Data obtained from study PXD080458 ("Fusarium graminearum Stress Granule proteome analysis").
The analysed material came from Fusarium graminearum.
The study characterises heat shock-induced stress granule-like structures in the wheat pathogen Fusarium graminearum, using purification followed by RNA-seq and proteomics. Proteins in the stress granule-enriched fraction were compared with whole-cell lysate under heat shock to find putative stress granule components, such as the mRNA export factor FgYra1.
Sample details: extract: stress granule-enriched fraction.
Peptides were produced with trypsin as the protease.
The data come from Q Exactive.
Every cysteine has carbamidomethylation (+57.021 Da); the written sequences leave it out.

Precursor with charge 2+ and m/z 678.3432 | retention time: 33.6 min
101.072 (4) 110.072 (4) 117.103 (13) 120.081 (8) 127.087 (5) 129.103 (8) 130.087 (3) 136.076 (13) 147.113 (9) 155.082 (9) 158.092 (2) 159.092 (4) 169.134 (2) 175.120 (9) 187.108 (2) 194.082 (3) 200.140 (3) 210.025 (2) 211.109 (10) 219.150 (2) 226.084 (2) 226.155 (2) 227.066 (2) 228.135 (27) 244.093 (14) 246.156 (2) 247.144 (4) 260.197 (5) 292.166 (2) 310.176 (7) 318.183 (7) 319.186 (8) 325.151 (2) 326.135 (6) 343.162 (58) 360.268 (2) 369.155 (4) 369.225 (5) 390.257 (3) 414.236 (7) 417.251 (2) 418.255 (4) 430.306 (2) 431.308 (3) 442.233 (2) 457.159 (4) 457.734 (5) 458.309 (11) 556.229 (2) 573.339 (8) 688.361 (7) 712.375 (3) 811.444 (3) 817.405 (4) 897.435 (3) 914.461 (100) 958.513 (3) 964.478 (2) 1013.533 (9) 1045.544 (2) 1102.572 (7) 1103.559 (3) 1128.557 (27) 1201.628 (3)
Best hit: VQDVPEDDVLAR
How sure: 99%
Alternative assignments: none
Modifications: none | Mass error: -0.7 ppm | Bonds covered: 9 of 11 | From protein: Oxysterol-binding protein-like protein 1 (FUG_LOCUS244941, A0A2H3FHJ4) | Protein's organism: Gibberella zeae | Neutral mass: 1354.672 Da
Ion assignments: 101.072 -> imm Q, 158.092 -> y1-NH3, 175.120 -> y1, 200.140 -> a2, 211.109 -> b2-NH3, 228.135 -> b2, 244.093 -> QD internal, 246.156 -> y2, 325.151 -> b3-H2O, 326.135 -> b3-NH3, 343.162 -> b3, 414.236 -> a4, 442.233 -> b4, 457.159 -> PEDD internal, 457.734 -> y8++, 458.309 -> y4, 556.229 -> PEDDV internal, 573.339 -> y5, 688.361 -> y6, 817.405 -> y7, 897.435 -> y8-NH3, 914.461 -> y8, 1013.533 -> y9, 1128.557 -> y10